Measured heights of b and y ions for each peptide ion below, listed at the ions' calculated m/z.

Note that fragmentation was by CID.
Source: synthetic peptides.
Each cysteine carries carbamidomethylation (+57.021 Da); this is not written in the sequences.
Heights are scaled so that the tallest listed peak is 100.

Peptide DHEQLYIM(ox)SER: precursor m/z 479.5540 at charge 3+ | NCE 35
175.119 = 2 (y1),
253.093 = 1 (b2),
269.618 = 10 (y4²⁺),
304.162 = 5 (y2),
312.143 = 7 (b5²⁺),
326.160 = 52 (y5²⁺),
382.136 = 1 (b3),
391.194 = 37 (y3),
393.674 = 54 (b6²⁺),
407.692 = 38 (y6²⁺),
450.217 = 90 (b7²⁺),
464.234 = 7 (y7²⁺),
510.194 = 17 (b4),
523.734 = 46 (b8²⁺),
538.229 = 100 (y4),
567.250 = 5 (b9²⁺),
592.784 = 1 (y9²⁺),
623.278 = 60 (b5),
631.772 = 2 (b10²⁺),
651.313 = 70 (y5),
661.314 = 1 (y10²⁺),
786.342 = 64 (b6),
814.376 = 11 (y6),
899.426 = 7 (b7)

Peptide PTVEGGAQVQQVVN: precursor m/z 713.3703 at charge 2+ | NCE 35
232.129 = 17 (y2),
298.176 = 10 (b3),
331.198 = 7 (y3),
427.219 = 24 (b4),
459.256 = 28 (y4),
484.240 = 10 (b5),
541.262 = 7 (b6),
587.315 = 79 (y5),
612.299 = 55 (b7),
686.383 = 69 (y6),
740.357 = 31 (b8),
814.442 = 48 (y7),
839.426 = 100 (b9),
885.479 = 17 (y8),
942.500 = 14 (y9),
967.484 = 52 (b10),
999.522 = 31 (y10),
1095.543 = 34 (b11),
1128.564 = 31 (y11),
1194.611 = 83 (b12),
1293.680 = 14 (b13)

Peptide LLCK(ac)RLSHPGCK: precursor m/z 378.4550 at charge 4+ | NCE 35
147.113 = 1 (y1),
200.097 = 1 (y5³⁺),
227.175 = 4 (b2),
231.112 = 16 (y4²⁺),
350.867 = 5 (b8³⁺),
357.210 = 2 (b5²⁺),
364.165 = 3 (y3),
413.752 = 1 (b6²⁺),
428.882 = 100 (y10³⁺),
461.218 = 8 (y4),
466.576 = 51 (y11³⁺),
477.751 = 16 (y8²⁺),
525.797 = 8 (b8²⁺)

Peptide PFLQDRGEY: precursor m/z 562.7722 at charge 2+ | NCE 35
182.081 = 7 (y1),
245.128 = 45 (b2),
358.213 = 15 (b3),
368.145 = 3 (y3),
379.203 = 7 (b6²⁺),
407.714 = 5 (b7²⁺),
440.712 = 5 (y7²⁺),
472.235 = 57 (b8²⁺),
486.271 = 7 (b4),
514.246 = 2 (y8²⁺),
524.246 = 18 (y4),
601.298 = 11 (b5),
639.273 = 27 (y5),
757.399 = 8 (b6),
767.332 = 52 (y6),
814.421 = 4 (b7),
880.416 = 100 (y7),
943.463 = 15 (b8),
1027.484 = 22 (y8)

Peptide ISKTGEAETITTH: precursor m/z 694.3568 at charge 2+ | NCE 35
257.124 = 10 (y2),
329.218 = 18 (b3),
358.172 = 21 (y3),
430.266 = 18 (b4),
451.217 = 4 (y8²⁺),
459.232 = 2 (b9²⁺),
471.256 = 5 (y4),
487.287 = 4 (b5),
515.774 = 5 (b10²⁺),
530.251 = 4 (y10²⁺),
566.298 = 1 (b11²⁺),
572.304 = 37 (y5),
594.299 = 100 (y11²⁺),
616.330 = 25 (b6),
616.822 = 9 (b12²⁺),
637.815 = 60 (y12²⁺),
687.367 = 4 (b7),
701.346 = 2 (y6),
772.384 = 30 (y7),
816.410 = 26 (b8),
901.426 = 12 (y8),
917.457 = 7 (b9),
958.448 = 71 (y9),
1030.542 = 32 (b10),
1059.495 = 78 (y10),
1131.589 = 13 (b11),
1187.590 = 5 (y11),
1232.637 = 27 (b12)

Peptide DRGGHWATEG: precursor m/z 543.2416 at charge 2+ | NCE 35
205.082 = 2 (y2),
272.135 = 2 (b2),
306.130 = 15 (y3),
355.162 = 9 (b6²⁺),
377.167 = 8 (y4),
386.178 = 2 (b4),
390.680 = 31 (b7²⁺),
441.204 = 47 (b8²⁺),
485.728 = 33 (y9²⁺),
505.726 = 100 (b9²⁺),
523.237 = 31 (b5),
563.246 = 8 (y5),
700.305 = 5 (y6),
709.316 = 23 (b6),
780.354 = 41 (b7),
814.348 = 2 (y8),
881.401 = 8 (b8)

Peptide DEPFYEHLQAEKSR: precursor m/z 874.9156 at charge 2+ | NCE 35
390.246 = 5 (y3),
484.767 = 2 (y8²⁺),
489.198 = 1 (b4),
519.289 = 3 (y4),
590.326 = 7 (y5),
630.820 = 8 (y10²⁺),
652.261 = 2 (b5),
704.354 = 4 (y11²⁺),
718.384 = 12 (y6),
744.344 = 5 (b12²⁺),
752.881 = 100 (y12²⁺),
781.304 = 2 (b6),
787.860 = 3 (b13²⁺),
817.402 = 24 (y13²⁺),
831.468 = 14 (y7),
918.363 = 4 (b7),
968.527 = 24 (y8),
1031.447 = 5 (b8),
1097.570 = 17 (y9),
1159.505 = 3 (b9),
1230.543 = 2 (b10),
1260.633 = 7 (y10),
1359.585 = 3 (b11),
1407.702 = 2 (y11),
1487.680 = 1 (b12),
1504.754 = 1 (y12)

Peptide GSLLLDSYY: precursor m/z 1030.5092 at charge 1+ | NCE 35
371.229 = 2 (b4),
484.313 = 7 (b5),
599.340 = 8 (b6),
660.288 = 5 (y5),
686.372 = 16 (b7),
773.372 = 5 (y6),
849.435 = 100 (b8),
886.456 = 1 (y7)

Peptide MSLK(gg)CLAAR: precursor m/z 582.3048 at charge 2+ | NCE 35
175.119 = 13 (y1),
215.642 = 4 (y4²⁺),
219.080 = 4 (b2),
246.156 = 24 (y2),
287.655 = 1 (b4²⁺),
295.658 = 2 (y5²⁺),
317.193 = 37 (y3),
332.164 = 4 (b3),
367.670 = 2 (b5²⁺),
416.727 = 24 (y6²⁺),
424.212 = 2 (b6²⁺),
430.277 = 20 (y4),
459.730 = 5 (b7²⁺),
473.269 = 100 (y7²⁺),
495.249 = 3 (b8²⁺),
516.785 = 57 (y8²⁺),
574.302 = 32 (b4),
590.308 = 85 (y5),
734.332 = 11 (b5),
832.446 = 47 (y6),
847.416 = 22 (b6),
918.454 = 20 (b7),
945.530 = 10 (y7),
989.491 = 18 (b8),
1032.562 = 8 (y8)

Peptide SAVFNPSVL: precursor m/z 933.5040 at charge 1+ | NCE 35
405.213 = 1 (b4),
415.255 = 42 (y4),
519.256 = 16 (b5),
529.298 = 17 (y5),
616.309 = 3 (b6),
676.366 = 11 (y6),
703.341 = 11 (b7),
775.435 = 5 (y7),
802.409 = 100 (b8)